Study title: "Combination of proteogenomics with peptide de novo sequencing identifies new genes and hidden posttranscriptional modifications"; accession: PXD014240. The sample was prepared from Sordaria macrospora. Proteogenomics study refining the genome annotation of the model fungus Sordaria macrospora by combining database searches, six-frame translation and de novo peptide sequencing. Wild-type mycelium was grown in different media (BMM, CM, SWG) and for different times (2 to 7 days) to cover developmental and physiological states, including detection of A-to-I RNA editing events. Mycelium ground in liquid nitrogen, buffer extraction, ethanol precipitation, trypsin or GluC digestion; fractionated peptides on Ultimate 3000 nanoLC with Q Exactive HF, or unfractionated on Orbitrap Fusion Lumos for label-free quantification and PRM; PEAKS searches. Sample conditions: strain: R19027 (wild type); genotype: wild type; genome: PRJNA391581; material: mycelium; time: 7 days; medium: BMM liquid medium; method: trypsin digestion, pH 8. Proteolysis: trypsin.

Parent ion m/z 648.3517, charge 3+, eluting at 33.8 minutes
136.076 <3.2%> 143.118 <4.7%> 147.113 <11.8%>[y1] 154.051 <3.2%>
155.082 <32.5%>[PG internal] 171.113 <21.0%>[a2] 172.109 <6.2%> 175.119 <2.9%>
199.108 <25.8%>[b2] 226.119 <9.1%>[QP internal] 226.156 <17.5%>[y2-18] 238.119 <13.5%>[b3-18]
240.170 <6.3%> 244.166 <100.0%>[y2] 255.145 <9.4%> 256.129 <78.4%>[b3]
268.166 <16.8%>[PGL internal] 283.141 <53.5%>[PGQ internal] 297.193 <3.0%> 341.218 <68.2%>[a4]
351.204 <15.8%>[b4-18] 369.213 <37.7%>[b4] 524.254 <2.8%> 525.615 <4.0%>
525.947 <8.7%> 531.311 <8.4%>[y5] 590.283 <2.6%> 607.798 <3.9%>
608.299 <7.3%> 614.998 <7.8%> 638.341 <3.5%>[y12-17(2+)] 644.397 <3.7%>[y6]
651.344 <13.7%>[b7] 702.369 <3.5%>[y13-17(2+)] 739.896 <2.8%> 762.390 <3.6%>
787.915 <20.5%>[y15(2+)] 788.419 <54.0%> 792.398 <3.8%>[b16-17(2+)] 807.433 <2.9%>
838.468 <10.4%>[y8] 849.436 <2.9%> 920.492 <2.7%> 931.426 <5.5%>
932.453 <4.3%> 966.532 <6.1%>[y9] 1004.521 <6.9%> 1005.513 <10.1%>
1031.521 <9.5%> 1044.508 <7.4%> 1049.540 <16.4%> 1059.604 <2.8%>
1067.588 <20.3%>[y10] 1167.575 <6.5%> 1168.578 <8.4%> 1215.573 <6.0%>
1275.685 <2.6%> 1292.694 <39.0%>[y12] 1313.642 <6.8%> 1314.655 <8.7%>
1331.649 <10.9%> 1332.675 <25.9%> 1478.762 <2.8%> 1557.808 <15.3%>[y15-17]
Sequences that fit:
1. TPGLPGQPQTQGHLSTVPK (confidence 99%)
Modified residues: none
Elemental formula: C85H139N25O27
Monoisotopic mass: 1942.0272 Da
Explained intensity: 69%
Cleavages seen: 11 of 18
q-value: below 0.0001
Protein: Uncharacterized protein (SMACR_08204, A0A8S8ZES2)
Species: Sordaria macrospora
Neutral mass: 1942.033 Da
Order taken from the database: T1-P2, P5-Q7, P8-Q9, G12-H13, S15-V17